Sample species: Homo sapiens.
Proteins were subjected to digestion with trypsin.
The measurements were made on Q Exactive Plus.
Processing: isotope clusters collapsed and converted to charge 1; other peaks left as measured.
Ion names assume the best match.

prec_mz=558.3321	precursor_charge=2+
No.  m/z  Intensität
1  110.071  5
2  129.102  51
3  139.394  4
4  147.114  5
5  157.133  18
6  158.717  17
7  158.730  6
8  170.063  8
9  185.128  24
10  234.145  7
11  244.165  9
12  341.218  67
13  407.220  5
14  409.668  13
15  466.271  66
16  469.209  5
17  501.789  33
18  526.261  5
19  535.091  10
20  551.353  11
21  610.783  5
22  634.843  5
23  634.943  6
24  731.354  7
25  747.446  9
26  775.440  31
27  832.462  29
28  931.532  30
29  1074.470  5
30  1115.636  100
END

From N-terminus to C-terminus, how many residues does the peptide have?
11 residues.

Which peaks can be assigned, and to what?
y1 +K (147.114) | y2 +P (244.165) | y5 +PLP (551.353) | y8 +GSH (832.462) | y9 +V (931.532) | y9++ (466.271) | y10++ +A (501.789) | b2 +LA (185.128) | b4 +VG (341.218) | b8 (775.440) | y1-H2O (129.102) | a2 (157.133) | a8 (747.446) | imm H (110.071)

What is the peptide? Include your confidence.
  LAVGSHPLPPK (prob. 99%)

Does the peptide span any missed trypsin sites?
There are none.

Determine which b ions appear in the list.
b2, b4 and b8.

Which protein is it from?
PDZ domain-containing protein 8 (PDZD8, Q8NEN9), residues 545 to 555.

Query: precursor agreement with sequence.
That is an error of -0.2 ppm, since the calculated m/z is 558.3322.